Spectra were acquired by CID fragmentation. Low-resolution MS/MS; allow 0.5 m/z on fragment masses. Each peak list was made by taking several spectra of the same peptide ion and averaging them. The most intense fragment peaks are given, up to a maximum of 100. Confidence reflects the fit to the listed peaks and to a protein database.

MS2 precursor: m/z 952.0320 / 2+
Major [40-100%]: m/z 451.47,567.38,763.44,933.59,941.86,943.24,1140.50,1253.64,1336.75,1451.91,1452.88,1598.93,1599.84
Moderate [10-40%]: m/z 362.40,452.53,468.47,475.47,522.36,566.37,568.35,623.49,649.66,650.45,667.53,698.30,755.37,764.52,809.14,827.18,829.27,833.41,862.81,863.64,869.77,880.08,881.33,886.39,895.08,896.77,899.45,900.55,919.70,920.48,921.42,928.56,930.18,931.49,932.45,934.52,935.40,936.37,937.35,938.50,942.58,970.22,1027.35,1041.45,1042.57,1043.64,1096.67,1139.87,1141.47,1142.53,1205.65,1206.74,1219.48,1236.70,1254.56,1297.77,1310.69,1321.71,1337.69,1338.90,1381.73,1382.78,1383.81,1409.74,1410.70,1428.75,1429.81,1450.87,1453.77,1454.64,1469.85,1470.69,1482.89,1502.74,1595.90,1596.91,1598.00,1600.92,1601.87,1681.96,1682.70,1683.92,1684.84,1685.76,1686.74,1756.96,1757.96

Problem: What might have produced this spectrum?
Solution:
1. [iTRAQ8plex]-FDMGGSAAVLGAAK[iTRAQ8plex], probability 99%

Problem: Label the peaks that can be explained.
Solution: 567.38 is b2; 1336.75 is y12; 451.47 is y1; 1452.88 is b13; 763.44 is y5; 1140.50 is b9; 933.59 is y7; 943.24 is p-H2O++; 1253.64 is b10; 1451.91 is y13; 1337.69 is y12 isotope; 1041.45 is b8; 650.45 is y4; 881.33 is b6-H2O; 1381.73 is b12; 1453.77 is b13 isotope; 698.30 is b3; 522.36 is y2; 934.52 is y7 isotope; 862.81 is y6; 1254.56 is b10 isotope; 568.35 is b2 isotope; 899.45 is b6; 1205.65 is y11; 1382.78 is b12 isotope; 1141.47 is b9 isotope; 1310.69 is b11; 1206.74 is y11 isotope; 764.52 is y5 isotope; 863.64 is y6 isotope; 755.37 is b4; 1042.57 is b8 isotope

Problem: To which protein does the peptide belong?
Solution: Leucine aminopeptidase 1 (LAP1, P30184), residues 312 to 325 (not unique: other genes encoding it, 1).

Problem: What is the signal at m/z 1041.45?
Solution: m/z 1041.45 is assigned as b8, that is, the first 8 residues (FDMGGSAA), charge 1+.